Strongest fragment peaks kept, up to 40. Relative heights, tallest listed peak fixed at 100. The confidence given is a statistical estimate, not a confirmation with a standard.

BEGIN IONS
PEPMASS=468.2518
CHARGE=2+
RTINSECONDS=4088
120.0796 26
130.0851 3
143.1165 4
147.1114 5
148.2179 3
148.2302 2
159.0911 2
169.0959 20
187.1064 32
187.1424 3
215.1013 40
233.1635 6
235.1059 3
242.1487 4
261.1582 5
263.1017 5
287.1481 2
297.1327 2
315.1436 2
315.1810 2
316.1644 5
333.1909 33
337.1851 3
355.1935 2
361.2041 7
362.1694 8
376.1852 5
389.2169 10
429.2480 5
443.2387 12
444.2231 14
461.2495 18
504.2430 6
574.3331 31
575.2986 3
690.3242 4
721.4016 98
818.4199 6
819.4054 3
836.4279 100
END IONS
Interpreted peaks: 120.0796 is imm(F), 130.0851 is y1-17, 147.1114 is y1, 159.0911 is imm(W), 187.1064 is a2, 215.1013 is b2, 233.1635 is internal FL-28, 235.1059 is internal DF-28, 242.1487 is internal LQ, 261.1582 is internal FL, 263.1017 is internal DF, 287.1481 is internal QW-28, 315.1436 is internal QW, 315.1810 is y2-18, 316.1644 is y2-17, 333.1909 is y2, 361.2041 is y5(2+), 362.1694 is b3, 376.1852 is internal DFL, 389.2169 is internal FLQ, 443.2387 is y3-18, 444.2231 is y3-17, 461.2495 is y3, 504.2430 is internal DFLQ, 574.3331 is y4, 575.2986 is internal FLQW, 721.4016 is y5, 818.4199 is y6-18, 819.4054 is y6-17, 836.4279 is y6
What it could be:
* VDFLQWK [99%]
Modified residues: none | Formula: C46H66N10O11 | Monoisotopic mass: 934.4913 Da | Precursor mass error: -2.4 ppm | Matched intensity: 91% | Observed mass: 934.489 Da | Order taken from the database: none

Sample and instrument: Species listed for the study: Yarrowia lipolytica and Rhodotorula toruloides. Recorded for this sample: strain: IFO0880; material: cells; method: label-free data-dependent acquisition, Orbitrap Fusion Lumos. Proteolysis was carried out with trypsin. Peptides were fragmented with HCD.